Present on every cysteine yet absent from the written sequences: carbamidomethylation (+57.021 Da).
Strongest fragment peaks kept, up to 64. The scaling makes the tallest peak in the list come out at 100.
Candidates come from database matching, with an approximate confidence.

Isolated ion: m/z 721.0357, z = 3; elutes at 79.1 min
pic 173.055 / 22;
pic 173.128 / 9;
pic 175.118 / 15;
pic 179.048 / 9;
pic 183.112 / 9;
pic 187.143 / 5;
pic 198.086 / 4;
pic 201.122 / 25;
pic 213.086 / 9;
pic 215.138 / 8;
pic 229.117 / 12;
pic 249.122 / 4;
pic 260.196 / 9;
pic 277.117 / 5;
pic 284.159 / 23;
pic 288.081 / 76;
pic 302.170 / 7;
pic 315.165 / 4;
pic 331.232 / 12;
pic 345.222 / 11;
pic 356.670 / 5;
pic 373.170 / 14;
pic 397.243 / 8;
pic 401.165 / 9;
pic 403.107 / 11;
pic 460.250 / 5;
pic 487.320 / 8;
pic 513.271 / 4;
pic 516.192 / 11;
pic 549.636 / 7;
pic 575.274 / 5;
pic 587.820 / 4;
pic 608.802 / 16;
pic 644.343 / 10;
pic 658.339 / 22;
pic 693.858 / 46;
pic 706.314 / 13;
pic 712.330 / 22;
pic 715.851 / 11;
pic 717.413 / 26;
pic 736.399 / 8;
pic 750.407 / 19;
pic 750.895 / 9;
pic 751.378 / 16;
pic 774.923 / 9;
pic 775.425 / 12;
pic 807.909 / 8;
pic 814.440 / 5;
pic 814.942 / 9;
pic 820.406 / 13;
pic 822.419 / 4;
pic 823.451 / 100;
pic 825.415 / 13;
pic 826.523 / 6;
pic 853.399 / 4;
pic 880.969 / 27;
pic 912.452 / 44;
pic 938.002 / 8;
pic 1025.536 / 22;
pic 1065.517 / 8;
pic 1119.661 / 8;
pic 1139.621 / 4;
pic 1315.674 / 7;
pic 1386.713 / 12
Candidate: N[+0.9840]GDLDPDSVQHRPLEGVAIK [near certain, 98%]
Molecular formula: C92H149N27O33 | Intensity explained: 40% | Backbone bonds with an ion: 10 of 19 | Observed mass: 2160.085 Da | Order not shown by the fragments: N1-G2, S8-Q10, H11-E15, G16-V17, I19-K20
Fragment matches: 173.055 (b2+), 260.196 (y2+), 288.081 (b3+), 315.165 (internal SVQ), 331.232 (y3+), 373.170 (a4+), 401.165 (b4+), 487.320 (y5+), 516.192 (b5+), 717.413 (y13++), 774.923 (y14++), 775.425 (y14++ isotope), 814.440 (y15-H2O++), 814.942 (y15-NH3++), 823.451 (y15++), 880.969 (y16++), 1119.661 (y10+)

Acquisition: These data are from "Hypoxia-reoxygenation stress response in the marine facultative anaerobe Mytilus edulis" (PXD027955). The sample material stems from Mytilus edulis. Conditions of this sample: material: digestive gland mitochondria; extract: phosphoprotein enrichment; treatment: normoxic control. The proteins had been digested by trypsin. Run on Q Exactive.